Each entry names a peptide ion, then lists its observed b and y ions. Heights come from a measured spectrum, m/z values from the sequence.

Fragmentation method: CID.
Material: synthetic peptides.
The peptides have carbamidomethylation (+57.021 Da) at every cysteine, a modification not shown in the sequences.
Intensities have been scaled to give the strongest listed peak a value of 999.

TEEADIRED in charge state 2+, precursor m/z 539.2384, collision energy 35
847.379	999 [y7]
231.098	480 [b2]
472.720	470 [b8++]
532.273	450 [y4]
718.337	380 [y6]
419.188	290 [y3]
647.299	250 [y5]
815.389	240 [b7]
360.140	200 [b3]
431.177	150 [b4]
488.715	150 [y8++]
659.288	140 [b6]
424.193	100 [y7++]
263.087	80 [y2]
944.432	50 [b8]
408.198	40 [b7++]
324.153	20 [y5++]
359.672	20 [y6++]
546.204	20 [b5]

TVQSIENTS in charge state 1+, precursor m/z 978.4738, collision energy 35
873.431	999 [b8]
778.358	260 [y7]
658.341	230 [b6]
772.384	200 [b7]
529.298	150 [b5]
650.299	90 [y6]
329.182	40 [b3]
563.267	40 [y5]
416.214	20 [b4]
450.183	20 [y4]

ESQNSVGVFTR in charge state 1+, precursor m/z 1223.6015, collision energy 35
1094.559	999 [y10]
678.393	120 [y6]
765.425	100 [y7]
879.468	100 [y8]
1007.527	60 [y9]
579.325	50 [y5]
801.374	50 [b8]
423.235	30 [y3]
345.140	20 [b3]
702.305	20 [b7]
459.183	10 [b4]
522.303	10 [y4]
546.215	10 [b5]
1049.490	10 [b10]

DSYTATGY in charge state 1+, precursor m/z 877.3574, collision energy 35
639.262	999 [b6]
696.284	719 [b7]
538.214	483 [b5]
512.235	236 [y5]
675.298	202 [y6]
411.187	112 [y4]
467.177	79 [b4]
340.150	22 [y3]
366.130	11 [b3]

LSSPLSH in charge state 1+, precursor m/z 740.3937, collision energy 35
453.246	999 [y4]
540.278	350 [y5]
585.324	180 [b6]
243.109	160 [y2]
385.208	60 [b4]
627.310	60 [y6]
356.193	50 [y3]
498.292	50 [b5]

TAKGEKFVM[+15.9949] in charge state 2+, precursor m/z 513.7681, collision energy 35
427.726	999 [y7++]
726.349	569 [y6]
861.483	260 [b8]
431.245	160 [b8++]
463.244	160 [y8++]
854.444	130 [y7]
487.251	100 [b5]
669.328	100 [y5]
166.053	80 [y1]
412.190	60 [y3]
615.346	60 [b6]
762.414	60 [b7]
265.122	50 [y2]
540.285	40 [y4]
358.208	30 [b4]
173.092	20 [b2]
301.187	20 [b3]
270.646	10 [y4++]

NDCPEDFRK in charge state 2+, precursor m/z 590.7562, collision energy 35
476.221	999 [y7++]
791.405	500 [y6]
450.282	190 [y3]
390.108	180 [b3]
565.309	80 [y4]
731.230	60 [b6]
951.435	60 [y7]
533.735	50 [y8++]
396.206	40 [y6++]
230.077	30 [b2]
694.352	30 [y5]
1034.400	20 [b8]
303.214	10 [y2]
616.203	10 [b5]

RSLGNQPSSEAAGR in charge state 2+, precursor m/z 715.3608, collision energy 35
1056.507	999 [b10]
774.374	736 [y8]
656.347	680 [b6]
374.215	652 [y4]
1273.613	527 [y13]
1255.603	513 [b13]
628.305	375 [b13++]
1073.497	305 [y11]
1186.581	264 [y12]
1198.581	250 [b12]
528.289	236 [b5]
677.321	236 [y7]
1127.544	236 [b11]
590.289	166 [y6]
840.432	153 [b8]
927.464	125 [b9]
357.224	111 [b3]
902.433	111 [y9]
503.257	97 [y5]
1016.476	97 [y10]
244.140	83 [b2]
593.794	83 [y12++]
599.794	83 [b12++]
339.164	69 [y7++]
414.246	69 [b4]
508.741	55 [y10++]
537.252	55 [y11++]
303.178	42 [y3]
753.400	42 [b7]
232.140	28 [y2]
387.691	28 [y8++]
420.720	28 [b8++]
377.204	14 [b7++]
464.236	14 [b9++]
564.276	14 [b11++]

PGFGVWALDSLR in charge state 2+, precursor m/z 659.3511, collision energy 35
860.462	999 [y7]
674.383	380 [y6]
430.735	230 [y7++]
458.240	230 [b5]
603.346	200 [y5]
1016.552	200 [y9]
375.235	190 [y3]
943.467	160 [b9]
490.262	150 [y4]
359.171	120 [b4]
959.531	110 [y8]
644.319	100 [b6]
715.356	90 [b7]
828.440	70 [b8]
1163.621	70 [y10]
302.150	60 [b3]
1220.642	60 [y11]
582.314	30 [y10++]
1143.583	10 [b11]

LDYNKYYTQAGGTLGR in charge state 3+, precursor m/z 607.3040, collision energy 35
631.352	999 [y7]
560.315	989 [y6]
796.397	470 [y14++]
503.294	290 [y5]
630.798	260 [b10++]
797.383	180 [b6]
659.309	110 [b11++]
430.733	100 [y9++]
714.865	100 [y13++]
960.446	100 [b7]
853.910	80 [y15++]
446.272	70 [y4]
634.320	70 [b5]
759.411	70 [y8]
1061.494	70 [b8]
229.118	60 [b2]
345.224	60 [y3]
380.209	60 [y8++]
531.251	60 [b8++]
687.820	60 [b12++]
738.344	60 [b13++]
506.225	50 [b4]
657.844	50 [y12++]
232.140	40 [y2]
794.886	40 [b14++]
480.727	30 [b7++]
512.265	30 [y10++]
593.796	30 [y11++]
316.180	20 [y7++]
392.182	20 [b3]
823.396	20 [b15++]
860.458	20 [y9]
1189.552	20 [b9]

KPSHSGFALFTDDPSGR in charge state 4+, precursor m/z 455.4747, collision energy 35
536.782	999 [b10++]
416.225	500 [y4]
537.278	431 [b5]
702.333	409 [b13++]
208.616	363 [y4++]
587.306	318 [b11++]
463.248	272 [b9++]
468.558	272 [b13+++]
391.873	250 [b11+++]
531.252	227 [y5]
644.820	204 [b12++]
646.279	182 [y6]
319.172	159 [y3]
430.216	159 [b12+++]
266.130	114 [y5++]
374.167	91 [y7++]
323.643	68 [y6++]
406.706	68 [b8++]
529.919	68 [b15+++]
531.915	68 [y15+++]
198.771	45 [b6+++]
358.191	45 [b10+++]
500.909	45 [b14+++]
232.140	23 [y2]
685.323	23 [y13++]

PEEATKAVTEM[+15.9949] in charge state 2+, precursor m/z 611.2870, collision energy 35
356.145	999 [b3]
826.430	739 [b8]
995.471	390 [y9]
795.392	310 [y7]
866.429	310 [y8]
396.144	240 [y3]
566.249	240 [y5]
1056.521	210 [b10]
227.103	190 [b2]
927.478	190 [b9]
528.764	160 [b10++]
562.761	150 [y10++]
694.344	130 [y6]
727.362	120 [b7]
656.325	100 [b6]
427.182	90 [b4]
1124.514	90 [y10]
495.212	80 [y4]
528.230	80 [b5]
295.096	50 [y2]
498.239	50 [y9++]
464.243	30 [b9++]